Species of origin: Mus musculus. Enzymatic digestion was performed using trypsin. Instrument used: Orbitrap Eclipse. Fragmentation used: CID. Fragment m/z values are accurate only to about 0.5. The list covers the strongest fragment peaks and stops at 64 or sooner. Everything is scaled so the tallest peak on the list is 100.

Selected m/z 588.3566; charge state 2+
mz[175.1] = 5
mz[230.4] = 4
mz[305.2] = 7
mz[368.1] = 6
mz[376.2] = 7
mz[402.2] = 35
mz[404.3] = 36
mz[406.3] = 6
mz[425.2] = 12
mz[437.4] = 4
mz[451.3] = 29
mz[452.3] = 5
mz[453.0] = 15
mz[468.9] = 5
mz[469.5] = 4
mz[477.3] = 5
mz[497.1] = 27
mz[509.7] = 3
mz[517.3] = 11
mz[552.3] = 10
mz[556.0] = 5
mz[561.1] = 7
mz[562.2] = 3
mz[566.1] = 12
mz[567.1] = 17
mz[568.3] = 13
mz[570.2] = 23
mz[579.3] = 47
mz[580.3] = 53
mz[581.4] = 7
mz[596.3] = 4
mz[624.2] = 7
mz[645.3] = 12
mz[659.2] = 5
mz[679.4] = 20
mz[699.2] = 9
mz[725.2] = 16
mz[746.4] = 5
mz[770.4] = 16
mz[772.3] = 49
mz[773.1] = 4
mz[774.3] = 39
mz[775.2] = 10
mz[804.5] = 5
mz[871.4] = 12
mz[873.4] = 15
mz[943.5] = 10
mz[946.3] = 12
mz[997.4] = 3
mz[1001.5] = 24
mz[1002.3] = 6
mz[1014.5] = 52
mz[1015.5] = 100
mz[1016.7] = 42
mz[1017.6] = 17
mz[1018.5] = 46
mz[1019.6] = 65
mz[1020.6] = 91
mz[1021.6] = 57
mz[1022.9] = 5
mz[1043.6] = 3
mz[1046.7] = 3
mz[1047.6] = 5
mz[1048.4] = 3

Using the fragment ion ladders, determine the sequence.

With a charge of 2+, the precursor at m/z 588.3566 amounts to 1174.699 Da as a neutral molecule.

y ions in order from the C-terminus, measured from water plus a proton (19.018):
y1 175.1: +156.1 = R
y3 402.2: +227.1 = a gap (could be A + R, or L/I + N, or Q + V, in either order)
y5 659.2: +257.0 = a gap (could be A + W, or C(+57.02) + P, or E + Q, or R + T, in either order)
y6 772.3: +113.1 = L/I
Last y ion to MH+: 403.4 = V with the terminal +304.21

With a proton (1.007) as the starting point, the b ladder from the N-terminus reads:
b1 404.3: +403.3 = V with the terminal +304.21
b2 517.3: +113.0 = L/I
b3 645.3: +128.0 = Q
b4 774.3: +129.0 = E
b5 873.4: +99.1 = V
b6 1001.5: +128.1 = Q
Delta (MH+ - H2O - last b): 156.2 = R

Peptide: (+304.21)-VLQEVQR | calculated mass: 1174.699 Da. The masses do not tell L from I, so that choice is not read from the ladders.

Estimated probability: 0.98
Assignments:
175.1	y1
376.2	a1
402.2	y3
404.3	b1
517.3	b2
579.3	parent-H2O^2
580.3	parent-NH3^2
645.3	b3
659.2	y5
746.4	a4
772.3	y6
773.1	y6+i
774.3	b4
775.2	b4+i
873.4	b5
1001.5	b6
1002.3	b6+i